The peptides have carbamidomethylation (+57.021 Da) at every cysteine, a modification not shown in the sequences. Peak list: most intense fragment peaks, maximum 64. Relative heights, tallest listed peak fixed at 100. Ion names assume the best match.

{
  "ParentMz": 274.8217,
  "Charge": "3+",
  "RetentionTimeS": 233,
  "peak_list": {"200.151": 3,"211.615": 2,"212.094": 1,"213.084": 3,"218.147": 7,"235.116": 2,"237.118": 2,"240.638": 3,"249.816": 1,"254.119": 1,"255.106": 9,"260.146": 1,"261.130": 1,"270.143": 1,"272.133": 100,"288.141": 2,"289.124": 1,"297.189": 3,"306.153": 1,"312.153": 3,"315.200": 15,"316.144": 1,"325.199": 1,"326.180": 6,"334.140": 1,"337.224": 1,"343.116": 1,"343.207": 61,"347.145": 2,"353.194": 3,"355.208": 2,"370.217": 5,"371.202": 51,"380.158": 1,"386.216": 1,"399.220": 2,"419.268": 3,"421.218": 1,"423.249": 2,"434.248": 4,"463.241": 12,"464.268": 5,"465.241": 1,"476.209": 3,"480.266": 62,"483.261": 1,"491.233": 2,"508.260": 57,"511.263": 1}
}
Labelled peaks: 272.133 b2, 480.266 a4, 343.207 a3, 508.260 b4, 371.202 b3, 315.200 y3, 255.106 b2-NH3, 218.147 y2, 434.248 y4-H2O, 297.189 y3-H2O, 353.194 b3-H2O, 491.233 b4-NH3, 235.116 internal HP, 254.119 b2-H2O, 306.153 internal HPA
Rank 1: RDVHPAK
Posterior probability: 85%
Alternatives: another sequence or form - 15%
PTMs: none
Bond coverage: 4 of 6
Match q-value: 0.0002
Protein match: Major capsid protein (14, Q9B0A7)
Position in protein: 84-90
Organism: Mycobacterium phage
Observed mass: 821.443 Da

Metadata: The sample under study is from Mycobacterium phage Bxb1. Sample details: material: purified phage particles; extract: SDS lysate, S-trap tryptic digest. enzyme=trypsin. The data come from timsTOF Pro 2.